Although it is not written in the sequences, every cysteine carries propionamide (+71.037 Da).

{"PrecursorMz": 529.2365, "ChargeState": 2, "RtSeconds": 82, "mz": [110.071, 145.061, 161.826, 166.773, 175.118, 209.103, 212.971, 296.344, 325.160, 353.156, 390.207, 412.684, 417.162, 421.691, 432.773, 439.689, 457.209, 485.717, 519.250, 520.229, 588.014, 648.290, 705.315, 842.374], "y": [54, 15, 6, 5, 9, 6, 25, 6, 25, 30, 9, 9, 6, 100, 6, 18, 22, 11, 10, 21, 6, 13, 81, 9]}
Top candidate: SGAHGEEGSAR [99%]
PTMs: none
Formula: C40H64N16O18
Precursor error: -0.0 ppm
Backbone bonds with an ion: 8 of 10
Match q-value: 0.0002
From protein: Cytochrome c oxidase subunit 6A1, mitochondrial (COX6A1, P13182)
Position in protein: 26-36
Protein's organism: Bos taurus
Neutral mass: 1056.458 Da
Peptide ends: one end was not made by the enzyme
Order not fixed by the main ion series: G8-A10
What each peak is: 110.071 = immonium H | 145.061 = b2 | 175.118 = y1 | 209.103 = internal AH | 325.160 = a4 | 353.156 = b4 | 390.207 = y4 | 412.684 = y8-18(2+) | 421.691 = y8(2+) | 457.209 = y9(2+) | 485.717 = y10(2+) | 519.250 = y5 | 520.229 = p-18(2+) | 648.290 = y6 | 705.315 = y7 | 842.374 = y8

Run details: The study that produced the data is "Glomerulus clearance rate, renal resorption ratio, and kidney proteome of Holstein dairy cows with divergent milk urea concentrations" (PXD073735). The sample under study is from Bos taurus. Protease for the digest: trypsin. The peptides were measured on Q Exactive HF.